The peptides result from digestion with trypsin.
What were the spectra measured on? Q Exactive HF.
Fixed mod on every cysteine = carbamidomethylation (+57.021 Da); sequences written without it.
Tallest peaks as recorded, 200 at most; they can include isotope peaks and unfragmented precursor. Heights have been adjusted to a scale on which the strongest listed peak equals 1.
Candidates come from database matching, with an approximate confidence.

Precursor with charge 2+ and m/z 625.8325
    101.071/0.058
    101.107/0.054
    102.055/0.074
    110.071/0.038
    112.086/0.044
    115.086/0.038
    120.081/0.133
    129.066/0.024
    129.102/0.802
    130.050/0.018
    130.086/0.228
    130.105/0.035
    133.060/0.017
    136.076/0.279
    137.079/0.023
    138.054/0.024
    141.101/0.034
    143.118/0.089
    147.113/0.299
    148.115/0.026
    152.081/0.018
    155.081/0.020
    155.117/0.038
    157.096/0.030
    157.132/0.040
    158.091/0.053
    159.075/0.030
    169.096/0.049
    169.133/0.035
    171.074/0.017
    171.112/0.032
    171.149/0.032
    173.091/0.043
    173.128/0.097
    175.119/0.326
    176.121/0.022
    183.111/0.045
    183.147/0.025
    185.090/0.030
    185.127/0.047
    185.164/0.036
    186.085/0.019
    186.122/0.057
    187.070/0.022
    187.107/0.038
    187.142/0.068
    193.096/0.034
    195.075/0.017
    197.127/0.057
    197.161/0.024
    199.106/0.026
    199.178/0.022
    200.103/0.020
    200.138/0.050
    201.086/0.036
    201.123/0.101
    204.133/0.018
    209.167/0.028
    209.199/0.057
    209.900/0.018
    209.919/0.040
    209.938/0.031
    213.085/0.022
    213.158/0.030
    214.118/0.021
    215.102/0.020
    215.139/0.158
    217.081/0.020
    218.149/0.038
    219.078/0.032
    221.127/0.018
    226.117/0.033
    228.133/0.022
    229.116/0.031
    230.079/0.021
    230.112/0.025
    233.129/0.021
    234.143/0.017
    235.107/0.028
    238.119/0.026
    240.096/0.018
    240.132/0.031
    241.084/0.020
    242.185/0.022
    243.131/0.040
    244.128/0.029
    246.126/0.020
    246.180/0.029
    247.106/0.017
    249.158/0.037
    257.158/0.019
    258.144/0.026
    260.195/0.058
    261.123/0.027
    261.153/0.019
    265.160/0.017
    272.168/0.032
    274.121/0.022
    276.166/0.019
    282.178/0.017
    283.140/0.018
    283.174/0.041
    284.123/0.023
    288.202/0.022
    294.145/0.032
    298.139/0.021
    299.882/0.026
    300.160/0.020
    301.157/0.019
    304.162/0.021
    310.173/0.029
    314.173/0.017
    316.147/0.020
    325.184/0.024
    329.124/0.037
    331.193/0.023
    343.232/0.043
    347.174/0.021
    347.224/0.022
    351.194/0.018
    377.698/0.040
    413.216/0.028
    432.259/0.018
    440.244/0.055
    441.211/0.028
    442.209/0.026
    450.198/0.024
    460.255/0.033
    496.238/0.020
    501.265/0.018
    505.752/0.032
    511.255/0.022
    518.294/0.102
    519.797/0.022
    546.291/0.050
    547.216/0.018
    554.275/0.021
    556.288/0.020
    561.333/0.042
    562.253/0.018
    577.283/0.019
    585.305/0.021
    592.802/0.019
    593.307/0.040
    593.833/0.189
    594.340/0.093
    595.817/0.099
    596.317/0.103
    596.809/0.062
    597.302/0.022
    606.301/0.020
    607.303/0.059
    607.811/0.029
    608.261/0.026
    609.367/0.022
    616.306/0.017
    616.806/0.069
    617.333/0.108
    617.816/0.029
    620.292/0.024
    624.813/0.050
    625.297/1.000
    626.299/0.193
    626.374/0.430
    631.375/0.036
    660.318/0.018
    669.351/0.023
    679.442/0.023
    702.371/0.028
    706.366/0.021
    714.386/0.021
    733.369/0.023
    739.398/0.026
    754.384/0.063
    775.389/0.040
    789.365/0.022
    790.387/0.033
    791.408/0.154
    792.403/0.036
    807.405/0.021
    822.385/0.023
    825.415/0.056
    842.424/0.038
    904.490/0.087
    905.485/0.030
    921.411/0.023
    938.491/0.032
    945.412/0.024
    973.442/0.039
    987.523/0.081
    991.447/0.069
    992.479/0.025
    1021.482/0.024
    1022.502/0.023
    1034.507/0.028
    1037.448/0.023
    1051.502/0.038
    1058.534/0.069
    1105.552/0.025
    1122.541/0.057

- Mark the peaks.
  a1 101.107; y1-H2O 129.102; y1-NH3 130.086; y1-H2O 13C 130.105; y1 147.113; y1 13C 148.115; b2-NH3 183.111; b2 200.138; y2-H2O 242.185; y2 260.195; b3-CH4SO 283.174; b3 347.174; y3 347.224; a4 432.259; b4 460.255; b10 2+ 496.238; y6-NH3 501.265; y6 518.294; b5-CH4SO 556.288; p-CH4SO 2+ 593.833; p-CH4SO 2+ 13C 594.340; b5 620.292; y7 631.375; b6 733.369; b7 790.387; y8 791.408; y9 904.490; y9 13C 905.485; b10-H2O 973.442; y10-CH4SO 987.523; b10 991.447; y10-NH3 1034.507; y11-NH3 1105.552; y11 1122.541

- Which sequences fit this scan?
  KAM(+15.99)ICIGGGSIK, probability 99%

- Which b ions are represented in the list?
  b2, b3, b4, b5, b6, b7 and b10.